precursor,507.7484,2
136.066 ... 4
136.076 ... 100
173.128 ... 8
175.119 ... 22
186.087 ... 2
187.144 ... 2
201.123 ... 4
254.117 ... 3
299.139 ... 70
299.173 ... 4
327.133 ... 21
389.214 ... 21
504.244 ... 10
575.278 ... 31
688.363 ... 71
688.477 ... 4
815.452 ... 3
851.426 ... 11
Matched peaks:
- 175.119: y1
- 389.214: y3
- 504.244: y4
- 575.278: y5
- 688.363: y6
- 851.426: y7
- 327.133: b2
- 299.139: a2
- 136.076: Imm-Y
Suggested sequence: YYLADVDR
Conf.: almost certain, 99%
Modified residues: none | Elemental formula: C46H67N11O15 | Calculated monoisotopic mass: 1013.4818 Da | Error: +0.4 ppm | Observed mass: 1013.482 Da | Order taken from the database: V6-D7

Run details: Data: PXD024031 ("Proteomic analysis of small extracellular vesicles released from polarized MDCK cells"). Material from Canis lupus familiaris was analysed. The sample: strain: MDCK; material: small extracellular vesicles (100,000 g pellet) from conditioned medium; medium: culture medium without fetal bovine serum. Digest: trypsin. Which instrument? Q Exactive.